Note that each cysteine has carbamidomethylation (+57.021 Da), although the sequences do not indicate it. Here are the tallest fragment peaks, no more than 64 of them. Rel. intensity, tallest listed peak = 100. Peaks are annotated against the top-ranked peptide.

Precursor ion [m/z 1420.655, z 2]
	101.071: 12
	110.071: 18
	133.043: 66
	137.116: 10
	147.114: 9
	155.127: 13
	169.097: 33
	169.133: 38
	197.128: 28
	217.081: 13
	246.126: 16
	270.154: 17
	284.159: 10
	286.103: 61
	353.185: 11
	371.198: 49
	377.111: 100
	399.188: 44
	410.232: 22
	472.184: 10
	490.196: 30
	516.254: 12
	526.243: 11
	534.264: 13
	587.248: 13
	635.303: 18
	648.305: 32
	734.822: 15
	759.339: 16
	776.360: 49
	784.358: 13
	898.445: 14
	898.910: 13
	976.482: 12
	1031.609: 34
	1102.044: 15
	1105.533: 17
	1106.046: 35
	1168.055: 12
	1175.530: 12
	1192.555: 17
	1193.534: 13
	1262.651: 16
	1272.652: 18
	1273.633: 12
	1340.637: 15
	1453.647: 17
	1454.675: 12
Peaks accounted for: {"y1 +K(+8)": 155.127, "y2 +D": 270.154, "y3 +T": 371.198, "y4 +Y": 534.264, "y5 +N": 648.305, "y6 +Q": 776.360, "y8 +SI": 976.482, "y10 +SE": 1192.555, "b2 +TD": 217.081, "b3 +C": 377.111, "b4 +L": 490.196, "b5 +P": 587.248, "y1-H2O": 137.116, "y4-H2O": 516.254, "y6-NH3": 759.339, "y10-NH3": 1175.530, "b4-H2O": 472.184, "internal PV-CO": 169.133, "internal PV": 197.128, "internal PVS": 284.159, "imm(Q)": 101.071, "imm(C(cam))": 133.043}
Sequence: TDCLPVSSTAQNINFSESIQNYTDK(+8) [0.99]
Elemental formula: C113[13C]6H186N30[15N]2O46S
Intensity explained: 53%
Bond coverage: 12 of 24
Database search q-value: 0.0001
From protein: RecQ-like DNA helicase BLM (BLM, P54132)
Position in protein: 605-629
Neutral mass: 2839.295 Da
Order not fixed by the main ion series: T1-D2, V6-F15, S16-E17, S18-I19

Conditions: Material from Homo sapiens was analysed. The study seeks nuclear proteins that bind specifically to nucleosomes carrying H2A lysine 119 monoubiquitination. Immobilised unmodified H2A or H2AK119ub1 mononucleosomes were incubated with SILAC light or heavy 293T nuclear extracts, and the pull-downs were combined and analysed in forward and label-swapped reverse experiments, each in duplicate. The sample: strain: HEK293T; material: nuclear extract pull-down; extract: mononucleosome pull-down, in-gel digest; bait: H2AK119ub1 mononucleosome and unmodified H2A mononucleosome mixed. The enzyme used for digestion was trypsin. Recorded with HCD fragmentation (instrument: Q Exactive).